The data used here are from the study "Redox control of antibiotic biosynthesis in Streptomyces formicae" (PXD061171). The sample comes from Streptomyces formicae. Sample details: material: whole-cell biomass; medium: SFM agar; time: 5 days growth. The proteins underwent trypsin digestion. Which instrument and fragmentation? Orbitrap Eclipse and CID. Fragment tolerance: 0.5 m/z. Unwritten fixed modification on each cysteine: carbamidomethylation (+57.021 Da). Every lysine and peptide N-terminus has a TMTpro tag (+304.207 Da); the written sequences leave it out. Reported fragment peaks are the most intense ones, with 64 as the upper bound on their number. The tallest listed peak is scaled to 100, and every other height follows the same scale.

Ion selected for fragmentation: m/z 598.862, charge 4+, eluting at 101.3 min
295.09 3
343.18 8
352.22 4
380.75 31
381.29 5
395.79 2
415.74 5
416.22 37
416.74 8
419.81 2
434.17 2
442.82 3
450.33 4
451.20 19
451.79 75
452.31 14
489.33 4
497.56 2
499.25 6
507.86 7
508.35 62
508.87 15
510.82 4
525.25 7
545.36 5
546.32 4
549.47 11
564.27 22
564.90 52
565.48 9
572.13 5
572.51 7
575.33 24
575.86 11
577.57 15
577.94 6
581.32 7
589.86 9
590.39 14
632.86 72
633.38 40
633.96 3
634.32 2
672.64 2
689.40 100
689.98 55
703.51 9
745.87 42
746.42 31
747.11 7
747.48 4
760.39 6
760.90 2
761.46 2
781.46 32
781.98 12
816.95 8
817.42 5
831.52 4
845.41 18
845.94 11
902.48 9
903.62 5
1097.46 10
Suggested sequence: ALTLGAALLDPVDLPLSRPR 0.99
Modified residues: only the fixed ones
Calculated mass: 2391.4174 Da
Explained intensity: 36%
Bond coverage: 10 of 19
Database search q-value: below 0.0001
Fragment matches:
ion	m/z
y12++	689.40
y11++	632.86
y13++	745.87
y14++	781.46
y10++	575.33
y16+++	564.27
y16++	845.41
b3	590.39
b7	902.48
b4	703.51
y15++	816.95
b5	760.39
b7 isotope	903.62
b6	831.52
b2	489.33
y7++	419.81